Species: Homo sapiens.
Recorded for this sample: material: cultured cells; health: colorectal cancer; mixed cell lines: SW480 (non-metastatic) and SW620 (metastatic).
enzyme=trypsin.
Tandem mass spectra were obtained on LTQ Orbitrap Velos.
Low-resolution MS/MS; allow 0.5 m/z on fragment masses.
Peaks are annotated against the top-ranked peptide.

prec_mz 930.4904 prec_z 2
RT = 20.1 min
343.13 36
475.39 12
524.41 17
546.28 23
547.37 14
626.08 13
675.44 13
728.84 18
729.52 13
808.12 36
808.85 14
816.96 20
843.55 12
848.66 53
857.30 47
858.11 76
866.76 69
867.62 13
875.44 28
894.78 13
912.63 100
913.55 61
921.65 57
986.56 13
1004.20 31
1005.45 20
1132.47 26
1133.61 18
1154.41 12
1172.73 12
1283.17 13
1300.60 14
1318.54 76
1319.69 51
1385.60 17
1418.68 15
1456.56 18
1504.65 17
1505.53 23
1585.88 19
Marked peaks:
y5 546.28
y6 +E 675.44
y8 +SL 875.44
y10 +KE 1132.47
y12 +GE 1318.54
y14 +SV 1504.65
y15 2+ +Q 816.96
y16 2+ +V 866.76
y17 2+ +G 894.78
b14 1385.60
b15 +A 1456.56
b15 2+ 728.84
y12-H2O 1300.60
p-H2O 2+ 921.65
y10 isotope 1133.61
y12 isotope 1319.69
Peptide call: AGVQSVGEKESLEAAKEK
Probability correct: 99%
Mods: none
Calculated mass: 1858.9636 Da
Precursor mass error: +1.4 ppm
Backbone bonds with an ion: 11 of 17
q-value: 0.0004
Organism: Homo sapiens
Measured neutral mass: 1858.966 Da